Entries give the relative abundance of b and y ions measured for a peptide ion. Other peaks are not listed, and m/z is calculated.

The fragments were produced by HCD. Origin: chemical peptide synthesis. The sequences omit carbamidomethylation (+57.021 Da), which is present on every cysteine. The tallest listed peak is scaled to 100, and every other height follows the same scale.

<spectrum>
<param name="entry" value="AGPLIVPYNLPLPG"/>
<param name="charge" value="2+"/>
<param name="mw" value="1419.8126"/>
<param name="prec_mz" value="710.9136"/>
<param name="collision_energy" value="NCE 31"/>
<m_z>173.092 226.119 286.176 339.203 383.229 452.287 496.313 551.355 648.408 811.471 870.472 925.514 969.540 1038.598 1135.651 1248.735</m_z>
<RelativeIntensity>100 4 2 12 7 18 2 18 1 2 9 5 3 10 2 4</RelativeIntensity>
<label>"y_2" "b_3" "y_3" "b_4" "y_4" "b_5" "y_5" "b_6" "b_7" "b_8" "y_8" "b_9" "y_9" "b_10" "b_11" "b_12"</label>
</spectrum>

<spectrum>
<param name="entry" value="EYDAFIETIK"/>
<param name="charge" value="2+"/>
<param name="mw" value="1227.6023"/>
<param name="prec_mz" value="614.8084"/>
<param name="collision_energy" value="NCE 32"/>
<m_z>147.113 260.197 293.113 361.245 375.723 408.140 479.177 490.287 603.371 626.246 750.440 821.477 936.504 1099.567</m_z>
<RelativeIntensity>23 17 7 41 5 7 2 57 97 1 100 48 72 4</RelativeIntensity>
<label>"y_1" "y_2" "b_2" "y_3" "y_6++" "b_3" "b_4" "y_4" "y_5" "b_5" "y_6" "y_7" "y_8" "y_9"</label>
</spectrum>

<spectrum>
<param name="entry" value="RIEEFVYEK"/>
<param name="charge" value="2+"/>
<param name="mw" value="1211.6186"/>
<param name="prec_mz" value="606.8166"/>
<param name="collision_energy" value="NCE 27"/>
<m_z>147.113 276.155 399.235 439.219 528.278 538.287 675.346 685.356 774.414 937.478 1066.520</m_z>
<RelativeIntensity>47 34 4 37 7 4 23 5 100 79 73</RelativeIntensity>
<label>"y_1" "y_2" "b_3" "y_3" "b_4" "y_4" "b_5" "y_5" "b_6" "b_7" "b_8"</label>
</spectrum>

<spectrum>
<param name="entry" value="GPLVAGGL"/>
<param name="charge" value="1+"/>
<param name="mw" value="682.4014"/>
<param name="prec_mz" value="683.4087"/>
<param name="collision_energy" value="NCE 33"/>
<m_z>132.102 155.081 189.123 246.145 268.166 317.182 367.234 416.250 438.271 495.293 552.314 626.387</m_z>
<RelativeIntensity>3 31 5 12 100 9 27 13 19 8 6 2</RelativeIntensity>
<label>"y_1" "b_2" "y_2" "y_3" "b_3" "y_4" "b_4" "y_5" "b_5" "b_6" "b_7" "y_7"</label>
</spectrum>

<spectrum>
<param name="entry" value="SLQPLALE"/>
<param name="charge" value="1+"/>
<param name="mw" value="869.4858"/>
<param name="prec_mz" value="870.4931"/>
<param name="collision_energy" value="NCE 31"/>
<m_z>148.060 201.123 261.145 329.182 332.182 426.235 539.319 542.318 610.356 723.440</m_z>
<RelativeIntensity>5 20 5 26 15 13 10 100 23 10</RelativeIntensity>
<label>"y_1" "b_2" "y_2" "b_3" "y_3" "b_4" "b_5" "y_5" "b_6" "b_7"</label>
</spectrum>

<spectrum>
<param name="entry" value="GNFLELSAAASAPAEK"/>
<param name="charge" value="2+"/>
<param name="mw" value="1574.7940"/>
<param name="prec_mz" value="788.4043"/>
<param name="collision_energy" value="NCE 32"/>
<m_z>147.113 172.072 276.155 319.140 347.193 432.224 444.245 515.282 561.267 602.314 629.338 673.352 674.351 744.389 815.426 902.458 903.457 1015.542 1144.584 1257.668</m_z>
<RelativeIntensity>3 26 7 44 4 7 100 18 6 19 4 18 5 21 17 30 8 18 15 5</RelativeIntensity>
<label>"y_1" "b_2" "y_2" "b_3" "y_3" "b_4" "y_4" "y_5" "b_5" "y_6" "y_13++" "y_7" "b_6" "y_8" "y_9" "y_10" "b_9" "y_11" "y_12" "y_13"</label>
</spectrum>

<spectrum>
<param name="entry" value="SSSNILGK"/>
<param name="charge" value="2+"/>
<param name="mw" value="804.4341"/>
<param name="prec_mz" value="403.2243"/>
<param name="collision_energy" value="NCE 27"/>
<m_z>147.113 175.071 204.134 317.218 359.708 376.146 430.302 489.230 544.345 631.377 718.409</m_z>
<RelativeIntensity>11 44 48 42 4 3 14 6 20 100 29</RelativeIntensity>
<label>"y_1" "b_2" "y_2" "y_3" "y_7++" "b_4" "y_4" "b_5" "y_5" "y_6" "y_7"</label>
</spectrum>

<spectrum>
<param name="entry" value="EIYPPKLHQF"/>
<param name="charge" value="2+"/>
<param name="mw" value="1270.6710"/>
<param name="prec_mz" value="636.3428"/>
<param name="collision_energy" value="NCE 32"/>
<m_z>166.086 243.134 294.145 385.221 431.204 433.748 515.279 544.288 672.383 769.436 866.488 978.541 1029.552</m_z>
<RelativeIntensity>15 46 8 6 12 47 13 5 5 44 100 5 19</RelativeIntensity>
<label>"y_1" "b_2" "y_2" "y_6++" "y_3" "y_7++" "y_8++" "y_4" "y_5" "y_6" "y_7" "b_8" "y_8"</label>
</spectrum>

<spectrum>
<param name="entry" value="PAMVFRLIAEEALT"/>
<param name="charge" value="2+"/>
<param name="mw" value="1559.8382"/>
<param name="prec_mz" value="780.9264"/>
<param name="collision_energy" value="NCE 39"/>
<m_z>120.066 169.097 233.150 300.138 399.206 408.233 464.775 500.294 564.815 629.337 702.376 815.460 859.477 928.544 999.581 1015.578 1128.623 1257.666 1261.715 1328.703 1392.755 1463.793</m_z>
<RelativeIntensity>18 100 26 43 15 24 11 15 19 9 27 24 18 27 29 4 52 73 4 27 6 4</RelativeIntensity>
<label>"y_1" "b_2" "y_2" "b_3" "b_4" "b_7++" "b_8++" "b_9++" "b_10++" "b_11++" "b_6" "b_7" "y_8" "b_8" "b_9" "y_9" "b_10" "b_11" "y_11" "b_12" "y_12" "y_13"</label>
</spectrum>

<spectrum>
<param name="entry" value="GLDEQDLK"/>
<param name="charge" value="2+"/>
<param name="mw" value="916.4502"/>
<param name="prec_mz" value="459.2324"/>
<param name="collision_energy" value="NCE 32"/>
<m_z>147.113 171.113 260.197 286.140 375.224 503.282 632.325 747.352</m_z>
<RelativeIntensity>15 29 29 6 11 11 20 100</RelativeIntensity>
<label>"y_1" "b_2" "y_2" "b_3" "y_3" "y_4" "y_5" "y_6"</label>
</spectrum>

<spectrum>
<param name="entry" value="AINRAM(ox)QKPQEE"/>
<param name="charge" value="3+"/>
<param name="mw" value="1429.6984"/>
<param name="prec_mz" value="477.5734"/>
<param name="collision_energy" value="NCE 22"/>
<m_z>148.060 185.128 228.140 337.176 502.214 566.774 577.809 623.796 642.330 680.338 758.368</m_z>
<RelativeIntensity>5 10 1 2 2 2 4 100 10 7 1</RelativeIntensity>
<label>"y_1" "b_2" "b_4++" "b_6++" "y_4" "y_9++" "b_10++" "y_10++" "b_11++" "y_11++" "y_6"</label>
</spectrum>

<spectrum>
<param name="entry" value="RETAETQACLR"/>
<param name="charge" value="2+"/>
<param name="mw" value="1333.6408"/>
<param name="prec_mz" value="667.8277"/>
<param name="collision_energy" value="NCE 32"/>
<m_z>175.119 286.151 288.203 294.143 387.199 408.696 444.215 458.236 519.271 587.278 647.329 688.326 748.377 816.385 877.420 887.422 948.457 1047.452 1049.504 1160.536 1178.547</m_z>
<RelativeIntensity>100 21 16 11 5 5 16 11 11 47 21 11 53 32 5 47 21 32 47 26 58</RelativeIntensity>
<label>"y_1" "b_2" "y_2" "b_5++" "b_3" "b_7++" "b_8++" "b_4" "y_4" "b_5" "y_5" "b_6" "y_6" "b_7" "y_7" "b_8" "y_8" "b_9" "y_9" "b_10" "y_10"</label>
</spectrum>

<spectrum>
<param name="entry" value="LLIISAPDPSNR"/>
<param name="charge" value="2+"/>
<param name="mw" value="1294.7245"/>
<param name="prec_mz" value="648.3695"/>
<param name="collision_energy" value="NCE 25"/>
<m_z>227.175 340.259 343.167 378.685 422.201 453.344 473.247 478.743 535.285 540.376 588.274 611.413 685.326 756.363 843.396 956.480 1069.564</m_z>
<RelativeIntensity>94 80 5 2 1 14 61 5 10 7 4 11 100 27 77 40 14</RelativeIntensity>
<label>"b_2" "b_3" "y_6++" "y_7++" "y_8++" "b_4" "y_4" "y_9++" "y_10++" "b_5" "y_5" "b_6" "y_6" "y_7" "y_8" "y_9" "y_10"</label>
</spectrum>